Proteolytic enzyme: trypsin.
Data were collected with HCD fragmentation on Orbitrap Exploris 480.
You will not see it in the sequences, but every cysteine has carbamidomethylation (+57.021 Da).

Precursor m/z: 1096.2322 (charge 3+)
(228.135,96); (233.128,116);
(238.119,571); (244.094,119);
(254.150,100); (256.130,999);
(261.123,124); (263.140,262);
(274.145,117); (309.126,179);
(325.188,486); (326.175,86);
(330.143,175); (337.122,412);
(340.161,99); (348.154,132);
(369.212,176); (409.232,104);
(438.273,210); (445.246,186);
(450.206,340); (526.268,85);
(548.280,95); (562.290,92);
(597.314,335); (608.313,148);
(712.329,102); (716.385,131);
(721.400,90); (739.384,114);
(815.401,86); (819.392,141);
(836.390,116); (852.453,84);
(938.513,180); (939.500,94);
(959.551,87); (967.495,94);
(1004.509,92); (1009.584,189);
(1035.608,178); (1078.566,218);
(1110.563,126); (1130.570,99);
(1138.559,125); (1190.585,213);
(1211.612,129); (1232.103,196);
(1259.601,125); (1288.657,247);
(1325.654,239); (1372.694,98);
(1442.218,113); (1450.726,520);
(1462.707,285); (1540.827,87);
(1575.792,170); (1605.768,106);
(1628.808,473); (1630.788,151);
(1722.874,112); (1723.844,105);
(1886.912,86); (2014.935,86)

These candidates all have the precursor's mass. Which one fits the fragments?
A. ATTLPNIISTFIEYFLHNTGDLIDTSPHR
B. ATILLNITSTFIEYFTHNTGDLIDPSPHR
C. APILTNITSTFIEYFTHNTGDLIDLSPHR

The answer is ATTLPNIISTFIEYFLHNTGDLIDTSPHR, option A.

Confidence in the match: confident, 99%
Fragment assignments:
mz,ion
409.232,y3
597.314,y5
712.329,y6
938.513,y8
1110.563,y10
1211.612,y11
1325.654,y12
1462.707,y13
1575.792,y14
1722.874,y15
2014.935,y17
1232.103,y21++
1288.657,y22++
1450.726,y25++
274.145,b3
348.154,y6-NH3++
1442.218,y25-NH3++
256.130,b3-H2O
369.212,b4-H2O
325.188,int(LPN)
438.273,int(LPNI)